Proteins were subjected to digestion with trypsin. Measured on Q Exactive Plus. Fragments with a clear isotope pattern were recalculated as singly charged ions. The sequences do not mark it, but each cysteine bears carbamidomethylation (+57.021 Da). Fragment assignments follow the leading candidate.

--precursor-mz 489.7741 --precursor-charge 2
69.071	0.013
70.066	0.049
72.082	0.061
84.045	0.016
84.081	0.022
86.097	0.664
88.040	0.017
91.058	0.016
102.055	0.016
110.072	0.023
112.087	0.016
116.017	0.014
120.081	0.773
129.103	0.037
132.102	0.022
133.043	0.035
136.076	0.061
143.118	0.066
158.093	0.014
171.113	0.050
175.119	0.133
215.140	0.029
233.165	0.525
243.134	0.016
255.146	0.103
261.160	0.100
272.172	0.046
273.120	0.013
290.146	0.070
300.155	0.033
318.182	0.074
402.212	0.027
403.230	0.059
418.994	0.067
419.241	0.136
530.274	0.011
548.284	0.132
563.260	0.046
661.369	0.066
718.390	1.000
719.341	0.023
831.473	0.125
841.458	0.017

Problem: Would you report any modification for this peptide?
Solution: No modifications to list.

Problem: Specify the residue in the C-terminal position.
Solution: R, that is, arginine.

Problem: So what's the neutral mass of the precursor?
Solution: 977.534 Da, i.e. (m/z − 1.00728) × 2.

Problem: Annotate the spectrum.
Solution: 175.119 y1 +R | 272.172 y2 +P | 419.241 y3 +F | 548.284 y4 +E | 661.369 y5 +L | 718.390 y6 +G | 831.473 y7 +L | 261.160 b2 +FL | 318.182 b3 +G | 158.093 y1-NH3 | 255.146 y2-NH3 | 402.212 y3-NH3 | 530.274 y4-H2O | 233.165 a2 | 143.118 internal-LG-CO | 171.113 internal-LG | 215.140 internal-LE-CO | 243.134 internal-LE | 300.155 internal-GLE | 70.066 P immonium | 84.045 E-H2O immonium | 86.097 L/I immonium | 102.055 E immonium | 112.087 R-NH3 immonium | 120.081 F immonium

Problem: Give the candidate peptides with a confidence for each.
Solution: FLGLEFPR
Confidence in the match: 0.99

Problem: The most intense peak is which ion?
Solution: Ion: y6. m/z: 718.390. Corresponds to the last 6 residues (GLEFPR), charge 1+.

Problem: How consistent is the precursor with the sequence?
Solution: +0.2 ppm, based on a calculated m/z of 489.7740.

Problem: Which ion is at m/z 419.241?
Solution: The signal at m/z 419.241 corresponds to y3, namely the last 3 residues (FPR), charge 1+.

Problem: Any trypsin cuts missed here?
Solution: None were missed.